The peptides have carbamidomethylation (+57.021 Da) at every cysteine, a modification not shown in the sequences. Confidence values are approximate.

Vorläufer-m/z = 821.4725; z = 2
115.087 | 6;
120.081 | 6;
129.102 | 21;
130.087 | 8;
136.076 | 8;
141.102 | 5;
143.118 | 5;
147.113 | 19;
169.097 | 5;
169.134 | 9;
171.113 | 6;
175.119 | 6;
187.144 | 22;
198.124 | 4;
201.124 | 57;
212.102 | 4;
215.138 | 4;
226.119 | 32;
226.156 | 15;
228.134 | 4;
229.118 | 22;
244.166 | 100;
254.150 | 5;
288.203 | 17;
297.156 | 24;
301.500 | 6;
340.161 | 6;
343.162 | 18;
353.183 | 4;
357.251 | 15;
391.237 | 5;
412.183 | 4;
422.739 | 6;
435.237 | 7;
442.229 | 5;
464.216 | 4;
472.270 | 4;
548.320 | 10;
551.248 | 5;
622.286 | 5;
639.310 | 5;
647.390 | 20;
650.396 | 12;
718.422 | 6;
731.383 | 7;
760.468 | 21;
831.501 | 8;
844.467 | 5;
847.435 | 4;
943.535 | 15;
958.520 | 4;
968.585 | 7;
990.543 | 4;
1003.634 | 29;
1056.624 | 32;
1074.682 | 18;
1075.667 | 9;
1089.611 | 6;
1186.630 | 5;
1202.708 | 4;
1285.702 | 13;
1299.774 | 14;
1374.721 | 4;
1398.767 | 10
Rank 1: DINPQAPTHVLVIPK
Confidence: 0.99
Modifications: none | Elemental formula: C75H124N20O21 | Calculated monoisotopic mass: 1640.9250 Da | Error: +3.3 ppm | Intensity explained: 66% | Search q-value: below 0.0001 | Species: Streptomyces peucetius
Peaks accounted for: 147.113 (y1) | 244.166 (y2) | 357.251 (y3) | 1003.634 (y9) | 1074.682 (y10) | 1202.708 (y11) | 1299.774 (y12) | 650.396 (y12^2) | 229.118 (b2) | 343.162 (b3) | 639.310 (b6) | 1186.630 (b11) | 1285.702 (b12) | 1398.767 (b13) | 129.102 (y1-18) | 130.087 (y1-17) | 226.156 (y2-18) | 551.248 (b5-17) | 622.286 (b6-17) | 201.124 (a2) | 141.102 (int. AP-28) | 169.097 (int. AP) | 198.124 (int. PQ-28) | 212.102 (int. NP) | 226.119 (int. PQ) | 228.134 (int. IN) | 297.156 (int. PQA) | 340.161 (int. NPQ) | 435.237 (int. PTHV) | 548.320 (int. PTHVL) | 647.390 (int. PTHVLV)

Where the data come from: The material is from Streptomyces peucetius subsp. caesius. Digestion enzyme: trypsin. Instrument used: Q Exactive HF. Fragmentation used: HCD.